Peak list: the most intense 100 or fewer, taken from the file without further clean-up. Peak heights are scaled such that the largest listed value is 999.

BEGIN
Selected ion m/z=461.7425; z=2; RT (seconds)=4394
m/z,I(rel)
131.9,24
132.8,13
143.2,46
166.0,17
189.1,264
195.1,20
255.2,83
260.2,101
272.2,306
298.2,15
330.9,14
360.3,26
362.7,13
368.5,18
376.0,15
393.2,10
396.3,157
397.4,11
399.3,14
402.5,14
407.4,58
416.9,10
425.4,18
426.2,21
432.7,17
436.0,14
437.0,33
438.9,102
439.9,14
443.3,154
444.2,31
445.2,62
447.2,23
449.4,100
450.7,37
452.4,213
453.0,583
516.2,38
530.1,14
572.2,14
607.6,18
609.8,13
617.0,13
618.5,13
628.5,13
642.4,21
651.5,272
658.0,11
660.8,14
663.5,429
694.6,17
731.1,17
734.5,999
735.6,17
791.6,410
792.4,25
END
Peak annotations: 734.5 b6, 453.0 p-H2O^2, 663.5 b5, 791.6 b7, 272.2 b2, 651.5 y6, 189.1 y2, 396.3 b7^2, 260.2 y3, 255.2 b2-NH3, 407.4 y4, 516.2 b4, 792.4 b7 isotope, 735.6 b6 isotope
Interpretation: DRPFFAGL
Match confidence: almost certain
Theoretical neutral mass: 921.4709 Da; Precursor error: -0.4 ppm; Bond coverage: 5 of 7; Precursor neutral mass: 921.470 Da

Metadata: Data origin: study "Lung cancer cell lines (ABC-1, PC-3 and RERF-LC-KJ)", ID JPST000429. The analysed material came from Homo sapiens. Sample conditions: strain: PC-3; material: cells; health: lung adenocarcinoma. Digestion protease: trypsin. Acquired on LTQ Orbitrap with CID. Fragment masses are of low resolution, good to about 0.5 m/z.